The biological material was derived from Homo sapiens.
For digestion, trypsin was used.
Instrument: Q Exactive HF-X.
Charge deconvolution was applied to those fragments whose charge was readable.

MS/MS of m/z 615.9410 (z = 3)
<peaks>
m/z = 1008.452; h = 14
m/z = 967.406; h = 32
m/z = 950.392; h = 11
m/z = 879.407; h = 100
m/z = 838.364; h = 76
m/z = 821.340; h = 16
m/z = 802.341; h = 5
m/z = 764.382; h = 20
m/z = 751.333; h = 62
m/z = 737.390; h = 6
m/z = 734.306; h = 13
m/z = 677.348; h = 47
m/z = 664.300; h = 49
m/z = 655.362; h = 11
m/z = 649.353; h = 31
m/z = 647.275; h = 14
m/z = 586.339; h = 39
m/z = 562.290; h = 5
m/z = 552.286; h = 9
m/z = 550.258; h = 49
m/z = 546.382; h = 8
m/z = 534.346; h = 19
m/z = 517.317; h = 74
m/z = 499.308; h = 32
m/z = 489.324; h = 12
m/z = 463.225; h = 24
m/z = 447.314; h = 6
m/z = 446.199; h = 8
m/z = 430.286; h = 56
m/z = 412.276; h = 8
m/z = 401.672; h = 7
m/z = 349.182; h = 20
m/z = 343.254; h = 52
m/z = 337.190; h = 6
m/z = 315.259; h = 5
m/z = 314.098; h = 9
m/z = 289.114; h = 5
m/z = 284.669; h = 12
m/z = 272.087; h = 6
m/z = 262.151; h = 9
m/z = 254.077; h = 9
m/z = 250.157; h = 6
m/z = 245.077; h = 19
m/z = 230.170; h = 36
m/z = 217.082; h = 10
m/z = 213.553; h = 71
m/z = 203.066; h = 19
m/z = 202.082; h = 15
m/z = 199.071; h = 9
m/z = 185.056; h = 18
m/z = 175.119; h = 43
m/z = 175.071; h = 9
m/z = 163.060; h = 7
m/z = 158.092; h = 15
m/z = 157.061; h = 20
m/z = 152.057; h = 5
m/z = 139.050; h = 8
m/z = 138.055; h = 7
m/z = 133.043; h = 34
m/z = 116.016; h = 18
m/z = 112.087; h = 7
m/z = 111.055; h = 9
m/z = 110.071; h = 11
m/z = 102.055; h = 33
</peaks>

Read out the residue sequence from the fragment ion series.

Since the precursor at m/z 615.9410 has charge 3+, its neutral mass is 1844.801 Da.

For the y series, read from the C-terminus and start from water plus a proton (19.018):
y1 175.119: +156.101 = R
y2 262.151: +87.032 = S
y3 349.182: +87.031 = S
y4 463.225: +114.043 = N
y5 550.258: +87.033 = S
y6 664.300: +114.042 = N
y7 751.333: +87.033 = S
y8 838.364: +87.031 = S
y9 967.406: +129.042 = E
Delta (MH+ - last y): 878.40 = a gap that this step does not resolve

Reading the b ions from the N-terminus, with a proton (1.007) as the start:
b1 343.254: +342.247 = L/I with the terminal +229.16
b2 430.286: +87.032 = S
b3 517.317: +87.031 = S
b4 677.348: +160.031 = C(+57.02)
b5 764.382: +87.034 = S
b6 879.407: +115.025 = D
b7 1008.452: +129.045 = E

The peptide matched here is (+229.16)-ISSC(+57.02)SDESSNSNSSR; its mass is calculated as 1844.801 Da. Caveat: nothing in these steps tells L from I.

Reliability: 99%
Peak assignments: imm. E = 102.055, imm. R-NH3 = 112.087, imm. C(cam) = 133.043, internal SS-H2O = 157.061, y1-NH3 = 158.092, internal SS = 175.071, y1 = 175.119, internal SD-H2O = 185.056, internal ES-H2O = 199.071, internal SN = 202.082, internal SD = 203.066, internal ES = 217.082, whole tag = 230.170, internal DE = 245.077, y2 = 262.151, internal SSN = 289.114, a1 = 315.259, b1 = 343.254, y3 = 349.182, b2-H2O = 412.276, b2 = 430.286, y4-NH3 = 446.199, y4 = 463.225, a3 = 489.324, b3-H2O = 499.308, b3 = 517.317, y5 = 550.258, y6-NH3 = 647.275, a4 = 649.353, y6 = 664.300, b4 = 677.348, y7-NH3 = 734.306, y7 = 751.333, b5 = 764.382, y8-NH3 = 821.340, y8 = 838.364, b6 = 879.407, y9 = 967.406, b7 = 1008.452